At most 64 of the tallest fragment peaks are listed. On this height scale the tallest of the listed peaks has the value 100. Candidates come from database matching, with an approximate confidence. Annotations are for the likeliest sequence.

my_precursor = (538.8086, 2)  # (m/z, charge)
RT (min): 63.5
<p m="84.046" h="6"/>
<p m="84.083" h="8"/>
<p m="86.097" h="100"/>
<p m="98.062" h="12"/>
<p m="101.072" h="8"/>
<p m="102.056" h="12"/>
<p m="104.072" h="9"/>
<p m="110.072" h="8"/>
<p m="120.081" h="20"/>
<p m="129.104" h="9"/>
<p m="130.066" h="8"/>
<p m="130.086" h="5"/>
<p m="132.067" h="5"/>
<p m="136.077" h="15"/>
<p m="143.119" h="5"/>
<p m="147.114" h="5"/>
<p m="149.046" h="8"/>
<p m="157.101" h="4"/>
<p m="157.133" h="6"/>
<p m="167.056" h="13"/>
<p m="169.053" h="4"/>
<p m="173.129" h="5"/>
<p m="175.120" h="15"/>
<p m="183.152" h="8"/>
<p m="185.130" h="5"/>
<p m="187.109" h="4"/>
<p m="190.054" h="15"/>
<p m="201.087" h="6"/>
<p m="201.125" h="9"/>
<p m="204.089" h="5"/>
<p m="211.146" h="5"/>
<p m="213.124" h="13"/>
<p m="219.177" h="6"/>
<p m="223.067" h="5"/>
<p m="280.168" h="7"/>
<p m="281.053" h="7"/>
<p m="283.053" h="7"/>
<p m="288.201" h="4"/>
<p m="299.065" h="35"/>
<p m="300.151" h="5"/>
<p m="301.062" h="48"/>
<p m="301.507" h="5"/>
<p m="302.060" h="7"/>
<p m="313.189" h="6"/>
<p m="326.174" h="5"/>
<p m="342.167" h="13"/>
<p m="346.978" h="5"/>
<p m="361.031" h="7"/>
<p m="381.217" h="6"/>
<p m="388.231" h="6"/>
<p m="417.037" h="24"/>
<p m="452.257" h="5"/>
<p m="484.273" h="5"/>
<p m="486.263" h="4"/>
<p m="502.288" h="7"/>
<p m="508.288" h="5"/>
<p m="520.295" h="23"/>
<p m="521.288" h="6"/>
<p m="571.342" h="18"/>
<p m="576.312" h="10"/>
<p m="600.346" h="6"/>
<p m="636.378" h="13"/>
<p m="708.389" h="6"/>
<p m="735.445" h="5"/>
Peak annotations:
84.046: imm E-H2O
84.083: imm K-NH3
86.097: imm L/I
102.056: imm E
129.104: y1-H2O
130.086: y1-NH3
136.077: imm Y
147.114: y1
185.130: a2
201.125: y2-NH3
213.124: b2
342.167: b3
381.217: y3
452.257: y4
636.378: y6
735.445: y7
Peptide matches:
  [Formyl]-LAEVALAYAK - moderate, 70%

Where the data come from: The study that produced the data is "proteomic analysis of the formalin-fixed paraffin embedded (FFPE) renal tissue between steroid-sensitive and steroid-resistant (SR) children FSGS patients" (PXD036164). The sample derives from Homo sapiens. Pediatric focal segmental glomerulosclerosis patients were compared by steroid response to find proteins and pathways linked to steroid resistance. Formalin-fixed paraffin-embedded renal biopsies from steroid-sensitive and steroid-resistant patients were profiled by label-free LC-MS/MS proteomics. The sample: material: kidney biopsy, formalin-fixed paraffin-embedded; clinical group: focal segmental glomerulosclerosis (children). Digestion protease: trypsin. Acquisition: HCD on Q Exactive HF.